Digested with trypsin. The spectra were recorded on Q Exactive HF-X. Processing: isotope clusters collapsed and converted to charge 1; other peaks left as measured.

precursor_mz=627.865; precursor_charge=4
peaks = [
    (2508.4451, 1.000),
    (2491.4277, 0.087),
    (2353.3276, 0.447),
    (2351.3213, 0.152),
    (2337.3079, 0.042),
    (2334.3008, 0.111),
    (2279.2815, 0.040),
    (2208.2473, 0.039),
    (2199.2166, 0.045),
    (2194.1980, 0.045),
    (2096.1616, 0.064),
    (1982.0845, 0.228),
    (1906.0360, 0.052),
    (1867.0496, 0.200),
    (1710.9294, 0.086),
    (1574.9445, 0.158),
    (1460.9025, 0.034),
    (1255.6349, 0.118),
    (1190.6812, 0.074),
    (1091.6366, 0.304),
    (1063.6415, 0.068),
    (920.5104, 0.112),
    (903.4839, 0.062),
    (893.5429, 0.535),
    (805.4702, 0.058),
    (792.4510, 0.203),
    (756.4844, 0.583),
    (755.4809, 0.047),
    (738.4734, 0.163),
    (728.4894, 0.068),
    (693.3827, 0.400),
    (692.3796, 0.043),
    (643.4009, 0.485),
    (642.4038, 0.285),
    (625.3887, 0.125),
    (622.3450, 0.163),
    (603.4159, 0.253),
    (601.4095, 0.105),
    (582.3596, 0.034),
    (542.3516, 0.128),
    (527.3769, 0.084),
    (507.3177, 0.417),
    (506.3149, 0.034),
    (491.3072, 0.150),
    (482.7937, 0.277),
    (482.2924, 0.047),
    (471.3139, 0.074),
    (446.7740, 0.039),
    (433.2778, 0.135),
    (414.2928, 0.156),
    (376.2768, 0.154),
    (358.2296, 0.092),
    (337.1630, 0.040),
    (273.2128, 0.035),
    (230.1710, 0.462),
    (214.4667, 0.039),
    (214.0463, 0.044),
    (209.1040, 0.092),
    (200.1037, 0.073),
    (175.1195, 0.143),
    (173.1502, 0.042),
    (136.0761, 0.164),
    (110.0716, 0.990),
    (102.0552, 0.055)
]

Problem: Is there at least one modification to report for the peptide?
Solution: Yes, specifically a TMT 6/10/11-plex tag on the N-terminus, a TMT 6/10/11-plex tag on K10 and a TMT 6/10/11-plex tag on K14.

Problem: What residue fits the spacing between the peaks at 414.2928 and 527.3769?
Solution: The step is 113.0841; leucine or isoleucine (L/I) has residue mass 113.0841 and matches it.

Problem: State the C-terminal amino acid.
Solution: R, that is, arginine.

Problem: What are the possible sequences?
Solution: (tmt)-ALIDYENSNK(tmt)ALDK(tmt)AR (99%)

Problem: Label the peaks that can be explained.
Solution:
m/z 175.1195: y1
m/z 603.4159: y3
m/z 1460.9025: y9
m/z 1574.9445: y10
m/z 1867.0496: y12
m/z 1982.0845: y13
m/z 2208.2473: y15
m/z 414.2928: b2
m/z 527.3769: b3
m/z 642.4038: b4
m/z 805.4702: b5
m/z 1906.0360: b13
m/z 273.2128: a1
m/z 2508.4451: precursor
m/z 102.0552: E immonium
m/z 136.0761: Y immonium
m/z 230.1710: tag ion

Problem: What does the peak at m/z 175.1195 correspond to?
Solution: The peak at m/z 175.1195 is y1: the last residue (R), charge 1+.

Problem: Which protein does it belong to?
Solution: Sorting nexin-5 (SNX5, Q9Y5X3), residues 315 to 330.

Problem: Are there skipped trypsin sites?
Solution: After K10 and K14; 2 in total.

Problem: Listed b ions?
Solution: b2, b3, b4, b5 and b13.